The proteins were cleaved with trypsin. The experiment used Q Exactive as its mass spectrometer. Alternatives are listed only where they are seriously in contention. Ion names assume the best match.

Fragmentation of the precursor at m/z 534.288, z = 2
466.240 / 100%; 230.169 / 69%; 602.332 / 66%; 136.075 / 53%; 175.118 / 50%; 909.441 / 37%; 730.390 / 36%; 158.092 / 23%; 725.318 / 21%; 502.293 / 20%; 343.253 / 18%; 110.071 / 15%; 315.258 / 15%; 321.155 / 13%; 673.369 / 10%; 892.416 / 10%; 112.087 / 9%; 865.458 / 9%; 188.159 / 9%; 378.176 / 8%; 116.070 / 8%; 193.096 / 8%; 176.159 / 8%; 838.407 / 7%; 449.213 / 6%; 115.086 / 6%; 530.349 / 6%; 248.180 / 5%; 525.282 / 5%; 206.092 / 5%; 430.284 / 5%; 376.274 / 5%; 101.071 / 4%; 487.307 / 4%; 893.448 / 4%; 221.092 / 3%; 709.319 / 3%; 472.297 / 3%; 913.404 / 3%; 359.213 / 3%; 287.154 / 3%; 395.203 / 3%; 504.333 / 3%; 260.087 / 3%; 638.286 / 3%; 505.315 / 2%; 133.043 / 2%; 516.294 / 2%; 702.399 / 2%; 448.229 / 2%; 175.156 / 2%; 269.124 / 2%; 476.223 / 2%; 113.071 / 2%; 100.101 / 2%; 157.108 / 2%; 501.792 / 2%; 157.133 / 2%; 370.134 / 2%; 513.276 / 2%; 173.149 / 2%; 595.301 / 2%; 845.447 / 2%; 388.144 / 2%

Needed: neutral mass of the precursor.
1066.561 Da; that is (m/z − 1.00728) times 2.

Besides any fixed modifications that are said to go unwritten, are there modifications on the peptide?
Yes, record a TMT 6/10/11-plex tag on the N-terminus and deamidation on N4.

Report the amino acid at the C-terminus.
Arginine (R).

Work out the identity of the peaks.
112.087 -> R-NH3 immonium | 136.075 -> Y immonium | 157.108 -> y1-H2O+ | 158.092 -> y1-NH3+ | 175.118 -> y1+ | 193.096 -> int GY-CO | 221.092 -> int GY | 230.169 -> intact tag | 260.087 -> int SGN[+0.9840] | 315.258 -> a1+ | 321.155 -> y2-NH3+ | 343.253 -> b1+ | 378.176 -> y3-NH3+ | 395.203 -> y3+ | 430.284 -> b2+ | 448.229 -> y4-H2O+ | 449.213 -> y4-NH3+ | 466.240 -> y4+ | 487.307 -> b3+ | 525.282 -> p-H2O++ | 602.332 -> b4+ | 638.286 -> y6+ | 673.369 -> b5+ | 702.399 -> a6+ | 725.318 -> y7+ | 730.390 -> b6+ | 865.458 -> a7+ | 893.448 -> b7+

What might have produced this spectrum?
[+229.1629]-ISGN[+0.9840]AGYR 99%

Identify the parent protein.
UMOD/GP2/OIT3-like D8C domain-containing protein (NEMVEDRAFT_v1g203158, A7RWF8), residues 59 to 66.

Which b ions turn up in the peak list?
b1, b2, b3, b4, b5, b6 and b7.

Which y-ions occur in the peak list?
y1, y3, y4, y6 and y7.